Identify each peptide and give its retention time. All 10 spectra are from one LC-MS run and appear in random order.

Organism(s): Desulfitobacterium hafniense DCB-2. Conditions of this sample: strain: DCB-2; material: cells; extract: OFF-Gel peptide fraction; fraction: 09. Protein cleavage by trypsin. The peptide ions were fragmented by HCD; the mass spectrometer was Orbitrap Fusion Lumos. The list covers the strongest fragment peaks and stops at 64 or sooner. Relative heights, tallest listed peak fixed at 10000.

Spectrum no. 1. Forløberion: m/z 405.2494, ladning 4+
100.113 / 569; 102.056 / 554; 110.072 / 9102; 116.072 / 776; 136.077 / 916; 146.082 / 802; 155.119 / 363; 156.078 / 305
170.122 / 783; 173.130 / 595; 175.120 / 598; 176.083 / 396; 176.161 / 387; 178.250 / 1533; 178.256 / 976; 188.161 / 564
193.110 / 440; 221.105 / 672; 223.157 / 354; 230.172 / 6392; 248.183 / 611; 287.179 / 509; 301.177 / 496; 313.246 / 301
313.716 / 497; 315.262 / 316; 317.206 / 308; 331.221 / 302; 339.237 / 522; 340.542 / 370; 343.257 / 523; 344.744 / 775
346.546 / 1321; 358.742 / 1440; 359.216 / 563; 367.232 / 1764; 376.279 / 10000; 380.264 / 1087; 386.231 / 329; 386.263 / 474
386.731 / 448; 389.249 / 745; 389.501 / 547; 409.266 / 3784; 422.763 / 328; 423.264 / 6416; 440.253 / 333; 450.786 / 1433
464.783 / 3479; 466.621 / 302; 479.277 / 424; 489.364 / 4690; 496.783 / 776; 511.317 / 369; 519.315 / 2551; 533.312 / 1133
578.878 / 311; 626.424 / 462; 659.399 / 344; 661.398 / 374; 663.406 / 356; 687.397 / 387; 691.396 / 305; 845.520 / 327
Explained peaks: y1 376.279 | y2 489.364 | y3 626.424 | y3^2 313.716 | b1 359.216 | b2^2 358.742 | b3 845.520 | b3^2 423.264 | b4^2 496.783 | a1 331.221 | p-CH4SO^4 389.249 | imm E 102.056 | imm H 110.072 | intact tag 230.172 | p-CH4SO^4+i 389.501
Best candidate: (tmt)-EK(tmt)EM(ox)HIK(tmt) (prob. 0.99)
Elution time: 49.9 minutes

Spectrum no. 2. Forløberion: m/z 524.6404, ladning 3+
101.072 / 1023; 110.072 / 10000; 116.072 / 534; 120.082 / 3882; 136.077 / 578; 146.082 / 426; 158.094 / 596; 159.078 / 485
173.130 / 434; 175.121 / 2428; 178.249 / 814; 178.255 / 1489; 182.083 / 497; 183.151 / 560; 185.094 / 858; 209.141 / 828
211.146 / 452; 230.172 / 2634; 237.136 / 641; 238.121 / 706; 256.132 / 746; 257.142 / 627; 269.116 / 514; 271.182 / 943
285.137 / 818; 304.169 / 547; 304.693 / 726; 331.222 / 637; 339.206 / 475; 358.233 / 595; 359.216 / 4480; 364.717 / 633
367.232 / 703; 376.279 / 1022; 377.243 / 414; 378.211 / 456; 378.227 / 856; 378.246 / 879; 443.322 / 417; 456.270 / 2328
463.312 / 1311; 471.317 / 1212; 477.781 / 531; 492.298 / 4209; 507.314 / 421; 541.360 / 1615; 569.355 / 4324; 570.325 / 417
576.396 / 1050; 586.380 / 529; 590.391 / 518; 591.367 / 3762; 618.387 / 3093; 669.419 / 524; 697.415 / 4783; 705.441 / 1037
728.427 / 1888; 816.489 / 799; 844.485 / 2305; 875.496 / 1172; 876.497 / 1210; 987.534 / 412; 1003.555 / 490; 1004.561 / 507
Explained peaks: y1 175.121 | y4 492.298 | y5 591.367 | y6 728.427 | y6^2 364.717 | y7 875.496 | y8 1003.555 | b1 359.216 | b2 456.270 | b3 569.355 | b4 697.415 | b5 844.485 | y1-NH3 158.094 | y2-NH3 271.182 | a1 331.222 | a3 541.360 | a4 669.419 | a5 816.489 | PI-CO internal 183.151 | HV-CO internal 209.141 | PI internal 211.146 | HV internal 237.136 | FH-CO internal 257.142 | FH internal 285.137 | VGF internal 304.169 | PIQ internal 339.206 | imm Q 101.072 | imm H 110.072 | imm F 120.082 | intact tag 230.172 | y7+i 876.497 | y8+i 1004.561
Best candidate: (tmt)-EPIQFHVGFIR (prob. 0.99)
Elution time: 93.0 minutes

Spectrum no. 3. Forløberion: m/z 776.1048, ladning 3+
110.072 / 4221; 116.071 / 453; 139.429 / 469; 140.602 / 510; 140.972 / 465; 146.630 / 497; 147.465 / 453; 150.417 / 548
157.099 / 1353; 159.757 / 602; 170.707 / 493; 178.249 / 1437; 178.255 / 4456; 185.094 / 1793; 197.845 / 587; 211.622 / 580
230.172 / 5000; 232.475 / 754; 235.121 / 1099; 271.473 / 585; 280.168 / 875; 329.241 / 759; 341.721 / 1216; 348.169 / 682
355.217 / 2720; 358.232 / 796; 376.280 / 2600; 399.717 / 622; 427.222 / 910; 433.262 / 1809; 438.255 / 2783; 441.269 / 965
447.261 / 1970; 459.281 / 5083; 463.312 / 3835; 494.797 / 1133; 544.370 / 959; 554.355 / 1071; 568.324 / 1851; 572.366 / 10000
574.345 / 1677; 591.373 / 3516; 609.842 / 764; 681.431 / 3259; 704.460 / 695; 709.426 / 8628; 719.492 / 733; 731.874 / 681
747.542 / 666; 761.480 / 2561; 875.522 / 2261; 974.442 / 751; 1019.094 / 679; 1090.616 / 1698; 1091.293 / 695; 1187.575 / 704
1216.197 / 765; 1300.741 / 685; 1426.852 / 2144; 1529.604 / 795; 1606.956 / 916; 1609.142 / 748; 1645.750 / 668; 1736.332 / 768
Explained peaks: y1 376.280 | y2 463.312 | y3 591.373 | y4 704.460 | y5 761.480 | y6 875.522 | y8 1090.616 | b1 358.232 | b2 459.281 | b3 572.366 | b4 709.426 | b4^2 355.217 | b6^2 447.261 | b8^2 568.324 | y3-NH3 574.345 | b2-H2O 441.269 | b3-H2O 554.355 | b6-H2O^2 438.255 | b7-H2O^2 494.797 | b9-H2O^2 609.842 | a3 544.370 | a4 681.431 | PS-CO internal 157.099 | PS internal 185.094 | HP internal 235.121 | PSLE internal 427.222 | imm H 110.072 | intact tag 230.172
Best candidate: (tmt)-QTLHPSLETSQNGLQSK(tmt) (prob. 0.99)
Elution time: 69.9 minutes

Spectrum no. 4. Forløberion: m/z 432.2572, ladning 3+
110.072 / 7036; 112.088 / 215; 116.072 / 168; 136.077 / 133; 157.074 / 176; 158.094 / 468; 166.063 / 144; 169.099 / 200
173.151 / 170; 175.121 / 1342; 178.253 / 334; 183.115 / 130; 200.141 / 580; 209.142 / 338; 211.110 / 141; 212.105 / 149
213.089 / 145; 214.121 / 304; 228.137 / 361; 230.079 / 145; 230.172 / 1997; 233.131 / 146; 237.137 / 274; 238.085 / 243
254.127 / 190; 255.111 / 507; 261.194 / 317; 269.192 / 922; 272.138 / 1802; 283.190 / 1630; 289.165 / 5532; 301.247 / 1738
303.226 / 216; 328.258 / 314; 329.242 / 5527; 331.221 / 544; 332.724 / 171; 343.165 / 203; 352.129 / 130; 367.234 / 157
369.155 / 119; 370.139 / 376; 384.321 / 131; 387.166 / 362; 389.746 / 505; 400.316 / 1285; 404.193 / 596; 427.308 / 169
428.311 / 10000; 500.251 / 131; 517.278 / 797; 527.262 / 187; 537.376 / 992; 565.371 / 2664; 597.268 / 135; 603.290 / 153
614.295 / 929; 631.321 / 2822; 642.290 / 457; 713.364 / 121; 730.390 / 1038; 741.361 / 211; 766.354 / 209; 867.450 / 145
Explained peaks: y1 175.121 | y2 289.165 | y3 404.193 | y4 517.278 | y5 631.321 | y6 730.390 | y7 867.450 | b1 329.242 | b2 428.311 | b3 565.371 | b3^2 283.190 | b4^2 332.724 | b5^2 389.746 | y1-NH3 158.094 | y2-NH3 272.138 | y3-NH3 387.166 | y4-NH3 500.251 | y5-NH3 614.295 | y6-NH3 713.364 | a1 301.247 | a2 400.316 | a3 537.376 | NL-CO internal 200.141 | VH-CO internal 209.142 | VN internal 214.121 | NL internal 228.137 | DN internal 230.079 | VH internal 237.137 | NLD internal 343.165 | imm H 110.072 | imm R-NH3 112.088 | intact tag 230.172
Best candidate: (tmt)-VVHVNLDNR (prob. 0.99)
Elution time: 64.8 minutes

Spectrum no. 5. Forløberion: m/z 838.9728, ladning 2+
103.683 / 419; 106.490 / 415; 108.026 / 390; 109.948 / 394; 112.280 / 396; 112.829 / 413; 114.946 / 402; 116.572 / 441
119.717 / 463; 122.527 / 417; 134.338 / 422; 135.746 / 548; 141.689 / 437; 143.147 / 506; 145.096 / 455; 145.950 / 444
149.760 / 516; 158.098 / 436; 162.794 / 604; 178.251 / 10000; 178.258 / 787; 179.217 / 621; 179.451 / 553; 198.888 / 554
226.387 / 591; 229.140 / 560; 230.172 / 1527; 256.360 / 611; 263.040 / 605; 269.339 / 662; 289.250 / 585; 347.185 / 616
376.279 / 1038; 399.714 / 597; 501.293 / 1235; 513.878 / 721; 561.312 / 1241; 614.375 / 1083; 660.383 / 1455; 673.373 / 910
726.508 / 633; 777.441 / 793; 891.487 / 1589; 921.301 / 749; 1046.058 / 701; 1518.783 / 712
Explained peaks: y1 376.279 | y3 673.373 | b3 501.293 | b4 614.375 | b5 777.441 | b6 891.487 | intact tag 230.172
Best candidate: (tmt)-AAEIYNLHC(cam)K(tmt) (prob. 0.99)
Elution time: 71.7 minutes

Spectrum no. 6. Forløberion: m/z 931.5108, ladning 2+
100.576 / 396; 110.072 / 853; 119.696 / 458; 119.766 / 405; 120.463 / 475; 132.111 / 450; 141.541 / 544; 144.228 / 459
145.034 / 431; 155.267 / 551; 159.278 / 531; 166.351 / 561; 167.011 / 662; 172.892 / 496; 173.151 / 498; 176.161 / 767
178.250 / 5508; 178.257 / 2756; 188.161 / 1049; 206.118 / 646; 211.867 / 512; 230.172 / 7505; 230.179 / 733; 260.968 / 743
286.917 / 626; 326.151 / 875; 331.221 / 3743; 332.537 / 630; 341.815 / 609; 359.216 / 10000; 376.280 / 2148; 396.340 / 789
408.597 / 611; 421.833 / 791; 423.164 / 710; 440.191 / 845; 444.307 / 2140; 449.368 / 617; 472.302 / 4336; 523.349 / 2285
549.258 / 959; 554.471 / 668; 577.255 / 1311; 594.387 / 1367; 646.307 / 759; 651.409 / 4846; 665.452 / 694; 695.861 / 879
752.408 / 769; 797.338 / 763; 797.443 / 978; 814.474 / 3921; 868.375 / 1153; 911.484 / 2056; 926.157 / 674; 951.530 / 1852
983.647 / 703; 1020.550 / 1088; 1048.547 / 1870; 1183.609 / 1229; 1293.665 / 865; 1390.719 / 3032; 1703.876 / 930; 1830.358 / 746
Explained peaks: y1 376.280 | y2 523.349 | y3 594.387 | y4 651.409 | y5 814.474 | y6 951.530 | y10 1293.665 | y11 1390.719 | y11^2 695.861 | y12^2 752.408 | b1 359.216 | b2 472.302 | b6 797.443 | b7 911.484 | b8 1048.547 | a1 331.221 | a2 444.307 | a8 1020.550 | PGGN internal 326.151 | PGGNN internal 440.191 | PGGNNH internal 577.255 | imm H 110.072 | intact tag 230.172
Best candidate: (tmt)-ELPGGNNHYGAFK(tmt) (prob. 0.99)
Elution time: 73.7 minutes

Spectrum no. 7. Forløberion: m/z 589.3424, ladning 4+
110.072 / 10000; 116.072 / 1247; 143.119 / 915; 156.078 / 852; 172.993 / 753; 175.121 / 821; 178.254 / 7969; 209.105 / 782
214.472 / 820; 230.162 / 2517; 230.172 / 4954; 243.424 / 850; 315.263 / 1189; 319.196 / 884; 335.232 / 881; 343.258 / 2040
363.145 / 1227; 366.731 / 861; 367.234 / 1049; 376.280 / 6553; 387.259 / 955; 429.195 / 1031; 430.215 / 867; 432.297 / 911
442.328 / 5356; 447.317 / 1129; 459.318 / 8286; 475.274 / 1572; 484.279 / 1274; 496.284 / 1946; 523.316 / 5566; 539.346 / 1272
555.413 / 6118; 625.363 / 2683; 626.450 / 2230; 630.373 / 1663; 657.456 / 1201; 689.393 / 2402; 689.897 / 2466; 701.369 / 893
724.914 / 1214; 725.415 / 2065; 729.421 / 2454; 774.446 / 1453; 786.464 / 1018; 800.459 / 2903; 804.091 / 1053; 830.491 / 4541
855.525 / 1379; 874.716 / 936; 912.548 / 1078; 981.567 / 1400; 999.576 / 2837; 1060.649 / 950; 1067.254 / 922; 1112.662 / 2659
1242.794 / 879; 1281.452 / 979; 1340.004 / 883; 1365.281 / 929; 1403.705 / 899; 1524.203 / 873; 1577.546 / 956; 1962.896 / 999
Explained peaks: y1 376.280 | y2 523.316 | b1 343.258 | b2 442.328 | b3 555.413 | b4 626.450 | b7 855.525 | b8 912.548 | b9 999.576 | b10 1112.662 | b11^2 625.363 | b12^2 689.393 | b13^2 724.914 | b14^2 774.446 | y2-CH4SO 459.318 | b9-H2O 981.567 | a1 315.263 | imm H 110.072 | intact tag 230.172 | b12^2+i 689.897 | b13^2+i 725.415
Best candidate: (tmt)-LVIAGGDGSIHQAVNGLM(ox)K(tmt) (prob. 0.99)
Elution time: 89.6 minutes

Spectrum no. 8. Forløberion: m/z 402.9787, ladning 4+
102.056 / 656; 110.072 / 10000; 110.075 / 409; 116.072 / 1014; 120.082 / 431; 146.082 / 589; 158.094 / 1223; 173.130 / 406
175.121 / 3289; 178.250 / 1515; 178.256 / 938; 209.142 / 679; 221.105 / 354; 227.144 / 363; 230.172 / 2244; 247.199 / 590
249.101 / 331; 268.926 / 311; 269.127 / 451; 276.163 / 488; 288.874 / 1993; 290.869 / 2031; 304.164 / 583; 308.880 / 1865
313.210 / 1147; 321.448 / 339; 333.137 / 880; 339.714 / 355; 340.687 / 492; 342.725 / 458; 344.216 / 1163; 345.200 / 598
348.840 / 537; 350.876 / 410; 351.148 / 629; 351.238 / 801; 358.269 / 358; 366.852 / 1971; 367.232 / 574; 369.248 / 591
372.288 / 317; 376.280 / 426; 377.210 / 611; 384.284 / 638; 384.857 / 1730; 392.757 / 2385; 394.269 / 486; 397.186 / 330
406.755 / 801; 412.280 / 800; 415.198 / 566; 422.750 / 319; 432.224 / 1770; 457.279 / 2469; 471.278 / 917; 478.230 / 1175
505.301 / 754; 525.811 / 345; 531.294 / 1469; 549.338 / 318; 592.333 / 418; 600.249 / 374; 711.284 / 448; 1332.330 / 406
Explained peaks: y1 175.121 | y2 304.164 | y3 432.224 | y4 531.294 | b4^2 342.725 | b5^2 406.755 | b6^2 471.278 | y1-NH3 158.094 | y3-NH3 415.198 | imm E 102.056 | imm H 110.072 | intact tag 230.172
Best candidate: (tmt)-RLQGQEHVQER (prob. 0.99)
Elution time: 39.3 minutes

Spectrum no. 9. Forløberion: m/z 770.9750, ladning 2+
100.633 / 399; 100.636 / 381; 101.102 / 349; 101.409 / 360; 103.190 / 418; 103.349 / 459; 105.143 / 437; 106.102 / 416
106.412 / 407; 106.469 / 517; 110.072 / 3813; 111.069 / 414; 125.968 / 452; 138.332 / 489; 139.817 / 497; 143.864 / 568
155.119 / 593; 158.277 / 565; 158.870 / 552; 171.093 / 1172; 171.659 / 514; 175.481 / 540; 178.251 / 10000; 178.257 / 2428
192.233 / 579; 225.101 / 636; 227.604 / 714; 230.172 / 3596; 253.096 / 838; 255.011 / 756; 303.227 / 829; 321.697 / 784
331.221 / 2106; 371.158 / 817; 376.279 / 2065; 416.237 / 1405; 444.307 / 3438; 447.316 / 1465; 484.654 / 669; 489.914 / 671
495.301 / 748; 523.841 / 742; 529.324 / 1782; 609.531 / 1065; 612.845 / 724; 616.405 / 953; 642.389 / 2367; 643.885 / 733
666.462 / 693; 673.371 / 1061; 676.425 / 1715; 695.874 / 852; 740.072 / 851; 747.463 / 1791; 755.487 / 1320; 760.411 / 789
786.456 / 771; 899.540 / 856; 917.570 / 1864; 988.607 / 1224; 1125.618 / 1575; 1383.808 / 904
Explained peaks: y1 376.279 | y3 673.371 | y4 786.456 | y5 899.540 | b2 416.237 | b3 529.324 | b5 755.487 | imm H 110.072 | intact tag 230.172
Best candidate: (tmt)-DALILLHC(cam)K(tmt) (prob. 0.99)
Elution time: 88.9 minutes

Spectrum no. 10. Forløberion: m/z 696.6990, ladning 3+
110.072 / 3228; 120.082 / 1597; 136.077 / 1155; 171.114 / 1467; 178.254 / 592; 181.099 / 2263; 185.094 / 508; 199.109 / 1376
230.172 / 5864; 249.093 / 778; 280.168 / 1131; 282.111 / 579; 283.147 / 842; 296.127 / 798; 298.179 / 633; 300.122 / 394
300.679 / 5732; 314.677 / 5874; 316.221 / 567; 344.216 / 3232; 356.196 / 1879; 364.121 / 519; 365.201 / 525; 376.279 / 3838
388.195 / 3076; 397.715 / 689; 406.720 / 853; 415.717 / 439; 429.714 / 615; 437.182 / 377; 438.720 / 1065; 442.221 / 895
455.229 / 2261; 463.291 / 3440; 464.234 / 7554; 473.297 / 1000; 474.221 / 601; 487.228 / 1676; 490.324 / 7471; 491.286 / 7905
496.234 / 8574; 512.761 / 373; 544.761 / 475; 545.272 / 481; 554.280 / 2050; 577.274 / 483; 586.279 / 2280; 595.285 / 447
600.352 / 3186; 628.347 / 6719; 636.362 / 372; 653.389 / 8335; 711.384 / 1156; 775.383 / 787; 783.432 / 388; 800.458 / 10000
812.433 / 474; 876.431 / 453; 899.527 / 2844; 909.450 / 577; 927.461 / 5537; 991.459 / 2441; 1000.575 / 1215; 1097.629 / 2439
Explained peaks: y1 376.279 | y2 490.324 | y3 653.389 | y4 800.458 | y5 899.527 | y6 1000.575 | y7 1097.629 | b1 344.216 | b2 491.286 | b3 628.347 | b3^2 314.677 | b4 775.383 | b4^2 388.195 | b5 876.431 | b5^2 438.720 | b6 991.459 | b6^2 496.234 | b7^2 544.761 | b8^2 595.285 | y2-NH3 473.297 | y3-NH3 636.362 | y4-NH3 783.432 | b4-CH4SO 711.384 | b5-CH4SO 812.433 | b5-H2O^2 429.714 | b6-CH4SO 927.461 | b6-H2O^2 487.228 | b8-H2O^2 586.279 | a1 316.221 | a2 463.291 | a3 600.352 | PT-CO internal 171.114 | PT-H2O internal 181.099 | PT internal 199.109 | M(ox)T internal 249.093 | PTV-H2O internal 280.168 | PTV internal 298.179 | M(ox)TD internal 364.121 | imm H 110.072 | imm F 120.082 | imm Y 136.077 | intact tag 230.172
Best candidate: (tmt)-NFHM(ox)TDPTVFYNK(tmt) (prob. 0.99)
Elution time: 79.2 minutes